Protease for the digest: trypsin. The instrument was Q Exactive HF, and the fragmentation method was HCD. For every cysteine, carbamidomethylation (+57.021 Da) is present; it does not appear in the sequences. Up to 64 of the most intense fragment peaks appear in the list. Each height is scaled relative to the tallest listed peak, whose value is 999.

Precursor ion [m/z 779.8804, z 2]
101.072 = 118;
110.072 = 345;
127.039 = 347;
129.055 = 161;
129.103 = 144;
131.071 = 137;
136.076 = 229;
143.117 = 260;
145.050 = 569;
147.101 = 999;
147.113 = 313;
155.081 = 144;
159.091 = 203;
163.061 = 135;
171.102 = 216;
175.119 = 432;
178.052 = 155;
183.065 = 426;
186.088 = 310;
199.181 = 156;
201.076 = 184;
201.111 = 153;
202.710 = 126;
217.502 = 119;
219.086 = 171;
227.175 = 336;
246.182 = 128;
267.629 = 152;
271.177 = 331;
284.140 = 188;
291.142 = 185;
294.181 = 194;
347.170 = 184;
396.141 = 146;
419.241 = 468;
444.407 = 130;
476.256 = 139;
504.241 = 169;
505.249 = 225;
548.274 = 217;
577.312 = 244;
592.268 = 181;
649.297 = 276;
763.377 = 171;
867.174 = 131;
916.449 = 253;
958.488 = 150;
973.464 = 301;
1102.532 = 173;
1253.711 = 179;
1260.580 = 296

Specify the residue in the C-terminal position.
That is lysine (K).

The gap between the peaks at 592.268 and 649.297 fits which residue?
Here the gap is 57.029, a match for glycine (G) with its residue mass of 57.021.

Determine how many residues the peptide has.
The peptide is 17 residues long.

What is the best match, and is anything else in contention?
AGGIGTEGGPLGACDVK [very strong, 99%]

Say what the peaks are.
147.113	y1
186.088	b3
973.464	y10
1260.580	y13
649.297	y6
916.449	y9
592.268	y5
1102.532	y11
129.103	y1-H2O
246.182	y2
101.072	a2

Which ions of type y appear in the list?
y1, y2, y5, y6, y9, y10, y11 and y13.

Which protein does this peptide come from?
UspA domain-containing protein (CHLRE_10g449700v5, A0A2K3DB40), residues 1153 to 1169.